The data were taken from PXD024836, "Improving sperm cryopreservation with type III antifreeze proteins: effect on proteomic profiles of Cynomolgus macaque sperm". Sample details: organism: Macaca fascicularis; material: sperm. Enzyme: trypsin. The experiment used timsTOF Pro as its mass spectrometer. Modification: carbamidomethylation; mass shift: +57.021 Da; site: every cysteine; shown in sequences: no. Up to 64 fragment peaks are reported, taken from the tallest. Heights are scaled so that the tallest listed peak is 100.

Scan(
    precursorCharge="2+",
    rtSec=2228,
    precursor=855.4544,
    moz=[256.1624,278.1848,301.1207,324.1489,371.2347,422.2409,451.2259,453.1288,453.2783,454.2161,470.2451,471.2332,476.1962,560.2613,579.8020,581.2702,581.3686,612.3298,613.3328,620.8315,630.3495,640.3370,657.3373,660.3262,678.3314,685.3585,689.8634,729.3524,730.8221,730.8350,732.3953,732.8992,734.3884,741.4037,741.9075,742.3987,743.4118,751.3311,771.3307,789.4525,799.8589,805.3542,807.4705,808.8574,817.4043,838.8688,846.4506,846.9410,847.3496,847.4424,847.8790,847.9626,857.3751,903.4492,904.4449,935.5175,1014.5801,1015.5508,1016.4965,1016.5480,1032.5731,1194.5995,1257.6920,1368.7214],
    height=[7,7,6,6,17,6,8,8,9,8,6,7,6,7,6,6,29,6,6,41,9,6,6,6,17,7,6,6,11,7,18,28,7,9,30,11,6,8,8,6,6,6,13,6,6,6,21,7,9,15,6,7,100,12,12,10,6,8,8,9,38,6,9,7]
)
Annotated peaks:
- y3 +PVR, 371.2347
- y5 +PI, 581.3686
- y7 +PE, 807.4705
- y8 +Q, 935.5175
- y9 +P, 1032.5731
- y11 +PQ, 1257.6920
- y12 +E[-18.0106], 1368.7214
- y13(2+) +I, 741.4037
- b6, 678.3314
- b8 +PQ, 903.4492
- y7-H2O, 789.4525
- y9-H2O, 1014.5801
- y9-NH3, 1015.5508
- y11-NH3(2+), 620.8315
- y13-H2O(2+), 732.3953
- y13-NH3(2+), 732.8992
- b6-H2O, 660.3262
- precursor-H2O(2+), 846.4506
- precursor-NH3(2+), 846.9410
- int PQPQ, 451.2259
- b8 iso1, 904.4449
- y9-NH3 iso1, 1016.5480
Assignment: VEIE[-18.0106]PQPQPEPIPVR [0.75]; alternatively VE[-18.0106]IEPQPQPEPIPVR [0.10]